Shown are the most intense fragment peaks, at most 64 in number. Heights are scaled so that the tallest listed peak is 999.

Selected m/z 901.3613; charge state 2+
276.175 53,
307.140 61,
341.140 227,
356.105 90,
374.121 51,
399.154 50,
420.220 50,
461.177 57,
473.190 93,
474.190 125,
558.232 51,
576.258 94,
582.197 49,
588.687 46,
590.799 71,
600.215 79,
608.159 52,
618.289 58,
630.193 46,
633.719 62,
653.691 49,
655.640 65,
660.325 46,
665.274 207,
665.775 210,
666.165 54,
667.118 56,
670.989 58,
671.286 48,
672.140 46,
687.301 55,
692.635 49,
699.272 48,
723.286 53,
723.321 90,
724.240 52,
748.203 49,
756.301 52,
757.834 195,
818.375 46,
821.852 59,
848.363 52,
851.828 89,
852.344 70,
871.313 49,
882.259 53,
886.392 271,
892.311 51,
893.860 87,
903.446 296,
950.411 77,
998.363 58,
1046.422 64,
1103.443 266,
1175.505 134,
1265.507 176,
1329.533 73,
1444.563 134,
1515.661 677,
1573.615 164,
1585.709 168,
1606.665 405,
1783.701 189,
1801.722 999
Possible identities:
- VEEDPEGC(cam)YFEGDQK (confidence 0.99)
Monoisotopic mass: 1800.7149 Da
Bond coverage: 9 of 14
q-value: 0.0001
Precursor neutral mass: 1800.708 Da
Residues whose order the peaks leave open: P5-E6, E11-K15
Peak labels: y5 at 576.258, y6 at 723.321, y7 at 886.392, y8 at 1046.422, y9 at 1103.443, y11 at 1329.533, y11++ at 665.274, y12 at 1444.563, y13 at 1573.615, y14++ at 851.828, b4 at 473.190, b6 at 699.272, b7 at 756.301, a6 at 671.286, p at 1801.722, int EED-H2O at 356.105, int EED at 374.121, y11++ iso1 at 665.775

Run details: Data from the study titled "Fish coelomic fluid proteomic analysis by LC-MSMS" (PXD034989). The digestion used trypsin. The instrument in this experiment was timsTOF Pro.